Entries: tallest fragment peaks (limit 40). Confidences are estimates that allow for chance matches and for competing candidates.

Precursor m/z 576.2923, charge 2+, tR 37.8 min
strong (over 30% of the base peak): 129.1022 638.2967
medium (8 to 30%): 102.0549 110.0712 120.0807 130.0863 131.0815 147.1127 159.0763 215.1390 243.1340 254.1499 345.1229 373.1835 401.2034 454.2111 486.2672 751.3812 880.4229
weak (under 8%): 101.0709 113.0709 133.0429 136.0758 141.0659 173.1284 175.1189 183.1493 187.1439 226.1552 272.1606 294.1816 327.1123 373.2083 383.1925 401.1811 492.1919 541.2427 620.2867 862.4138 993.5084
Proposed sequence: GTIEIPSC(+57.02)FK
Est. probability: 99%
Elemental formula: C51H82N12O16S | Error: +0.7 ppm | Share of listed intensity explained: 83% | Bond coverage: 8 of 9 | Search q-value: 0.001 | Order taken from the database: G1-T2
Explained peaks:
- Imm-E, 102.0549
- Imm-F, 120.0807
- y1-H2O, 129.1022
- y1-NH3, 130.0863
- a2, 131.0815
- Imm-C(cam), 133.0429
- b2-H2O, 141.0659
- y1, 147.1127
- b2, 159.0763
- int TI-CO, 187.1439
- int TI, 215.1390
- int IE, 243.1340
- b3-H2O, 254.1499
- b3, 272.1606
- y2, 294.1816
- int PSC(+57.02)-H2O, 327.1123
- int PSC(+57.02), 345.1229
- a4, 373.2083
- b4-H2O, 383.1925
- b4, 401.2034
- y3, 454.2111
- int PSC(+57.02)F, 492.1919
- y4, 541.2427
- y5-H2O, 620.2867
- y5, 638.2967
- y6, 751.3812
- y7-H2O, 862.4138
- y7, 880.4229
- y8, 993.5084

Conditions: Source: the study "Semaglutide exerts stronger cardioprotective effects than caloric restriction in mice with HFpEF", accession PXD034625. Species: Mus musculus. Recorded for this sample: material: blood plasma. The protein sample was treated with trypsin for digestion. Fragmentation = HCD.